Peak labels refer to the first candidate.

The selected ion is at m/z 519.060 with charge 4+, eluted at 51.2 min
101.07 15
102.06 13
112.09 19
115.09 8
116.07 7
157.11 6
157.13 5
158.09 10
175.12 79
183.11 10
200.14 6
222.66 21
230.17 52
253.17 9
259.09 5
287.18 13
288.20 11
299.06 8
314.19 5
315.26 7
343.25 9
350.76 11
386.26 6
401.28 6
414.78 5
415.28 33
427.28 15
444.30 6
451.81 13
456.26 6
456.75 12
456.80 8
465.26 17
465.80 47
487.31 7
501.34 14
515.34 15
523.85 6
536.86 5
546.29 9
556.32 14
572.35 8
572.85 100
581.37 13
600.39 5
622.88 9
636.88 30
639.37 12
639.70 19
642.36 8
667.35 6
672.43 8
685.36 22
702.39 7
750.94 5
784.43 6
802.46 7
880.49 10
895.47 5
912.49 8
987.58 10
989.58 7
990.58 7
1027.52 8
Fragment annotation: imm. Q = 101.07, imm. E = 102.06, imm. R-NH3 = 112.09, y1-H2O = 157.11, y1-NH3 = 158.09, y1 = 175.12, y3++ = 222.66, whole tag = 230.17, EE internal = 259.09, y4++ = 287.18, y2-NH3 = 314.19, a1 = 315.26, b1 = 343.25, b2++ = 350.76, b3++ = 415.28, y3-NH3 = 427.28, y3 = 444.30, y7-H2O++ = 456.26, y7-NH3++ = 456.75, b4-H2O++ = 456.80, y7++ = 465.26, b4++ = 465.80, K(tmt)E internal = 487.31, b5++ = 515.34, y4-NH3 = 556.32, b6++ = 572.85, b7++ = 636.88, y5-NH3 = 685.36, y5 = 702.39, b9++ = 750.94, y6-NH3 = 784.43, y7-NH3 = 912.49, y8-NH3 = 1027.52
Possible peptides: {"(tmt)-IK(tmt)ETVDQVEELRR": "99%"}
Modified residues: a TMT 6/10/11-plex tag on the N-terminus and a TMT 6/10/11-plex tag on K2
Molecular formula: C84[13C]8H159N23[15N]2O28
Bonds covered: 11 of 12
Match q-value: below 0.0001
Protein match: Cytoplasmic dynein 1 heavy chain 1 (Dync1h1, Q9JHU4)
Location: 3206-3218

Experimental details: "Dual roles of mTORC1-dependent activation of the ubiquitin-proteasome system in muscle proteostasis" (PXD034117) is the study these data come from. Sampled organism(s): Mus musculus. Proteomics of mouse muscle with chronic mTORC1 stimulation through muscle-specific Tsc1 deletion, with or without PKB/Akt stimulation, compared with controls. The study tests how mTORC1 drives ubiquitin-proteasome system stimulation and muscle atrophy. Conditions of this sample: material: skeletal muscle. The peptides come from proteins digested with trypsin. Acquisition instrument: Q Exactive HF.